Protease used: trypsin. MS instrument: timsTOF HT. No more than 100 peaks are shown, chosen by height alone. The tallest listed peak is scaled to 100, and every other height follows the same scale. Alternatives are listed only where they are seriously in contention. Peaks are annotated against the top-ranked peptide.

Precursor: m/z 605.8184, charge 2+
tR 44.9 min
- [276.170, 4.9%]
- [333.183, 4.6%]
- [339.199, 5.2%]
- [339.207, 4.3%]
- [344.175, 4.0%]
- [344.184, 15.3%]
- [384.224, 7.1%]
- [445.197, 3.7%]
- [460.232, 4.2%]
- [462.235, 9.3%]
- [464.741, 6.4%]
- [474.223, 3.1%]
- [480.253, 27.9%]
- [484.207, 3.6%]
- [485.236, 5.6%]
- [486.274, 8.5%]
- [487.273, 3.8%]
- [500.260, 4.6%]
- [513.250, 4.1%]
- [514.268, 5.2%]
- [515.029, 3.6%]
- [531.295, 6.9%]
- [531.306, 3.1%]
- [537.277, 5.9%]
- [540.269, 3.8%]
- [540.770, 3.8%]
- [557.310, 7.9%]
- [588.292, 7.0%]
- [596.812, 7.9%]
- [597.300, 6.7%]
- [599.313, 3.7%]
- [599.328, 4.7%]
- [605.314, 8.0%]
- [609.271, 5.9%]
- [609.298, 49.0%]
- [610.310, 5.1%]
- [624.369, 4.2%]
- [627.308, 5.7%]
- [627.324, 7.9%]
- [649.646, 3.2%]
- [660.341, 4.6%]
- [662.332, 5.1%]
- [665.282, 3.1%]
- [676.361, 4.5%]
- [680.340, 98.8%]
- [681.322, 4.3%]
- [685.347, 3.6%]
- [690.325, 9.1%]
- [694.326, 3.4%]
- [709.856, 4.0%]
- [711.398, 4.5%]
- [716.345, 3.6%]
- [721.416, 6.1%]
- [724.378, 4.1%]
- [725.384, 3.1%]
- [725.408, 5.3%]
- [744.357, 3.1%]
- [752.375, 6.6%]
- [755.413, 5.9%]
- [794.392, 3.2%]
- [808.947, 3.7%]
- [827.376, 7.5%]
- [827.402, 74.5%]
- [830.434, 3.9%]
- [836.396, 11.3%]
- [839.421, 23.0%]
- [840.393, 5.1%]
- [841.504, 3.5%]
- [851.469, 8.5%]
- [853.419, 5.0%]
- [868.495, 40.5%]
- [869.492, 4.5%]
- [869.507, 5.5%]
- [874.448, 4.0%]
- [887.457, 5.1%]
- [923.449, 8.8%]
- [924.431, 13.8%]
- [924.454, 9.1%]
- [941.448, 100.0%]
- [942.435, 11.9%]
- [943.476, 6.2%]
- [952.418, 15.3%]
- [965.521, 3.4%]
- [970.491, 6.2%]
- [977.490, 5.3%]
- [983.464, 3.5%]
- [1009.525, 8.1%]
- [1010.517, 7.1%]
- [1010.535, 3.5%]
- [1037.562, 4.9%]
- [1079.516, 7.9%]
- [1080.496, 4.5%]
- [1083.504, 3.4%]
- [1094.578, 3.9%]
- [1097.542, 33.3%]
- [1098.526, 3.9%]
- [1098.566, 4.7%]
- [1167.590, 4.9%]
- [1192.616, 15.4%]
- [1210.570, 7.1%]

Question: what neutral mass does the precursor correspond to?
Multiplying (m/z − 1.00728) by 2 gives a neutral mass of 1209.622 Da.

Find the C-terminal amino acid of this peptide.
Arginine, symbol R.

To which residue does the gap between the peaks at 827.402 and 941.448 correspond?
Peak-to-peak difference 114.046; matches asparagine (N), residue mass 114.043.

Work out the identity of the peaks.
ion	m/z
y2 +TR	276.170
y3 +G	333.183
y4 +F	480.253
y5 +E	609.298
y6 +A	680.340
y7 +F	827.402
y8 +N	941.448
y10 +GV	1097.542
b4	384.224
b5 +F	531.295
y6-18	662.332
y8-18	923.449
y8-17	924.431
y10-18	1079.516
y10-17	1080.496
y10-18^2	540.269
b5-17	514.268
precursor-18^2	596.812
precursor-17^2	597.300
y10-18^2 13C	540.770
y8-18 13C	924.454

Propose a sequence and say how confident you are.
LGVNFAEFGTR (99%)

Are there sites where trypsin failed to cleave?
None were missed.

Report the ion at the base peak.
m/z 941.448 = y8; the last 8 residues (NFAEFGTR), charge 1+.

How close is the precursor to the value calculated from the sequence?
The calculated m/z comes out at 605.8144, for an error of +6.6 ppm.

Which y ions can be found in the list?
y2, y3, y4, y5, y6, y7, y8 and y10.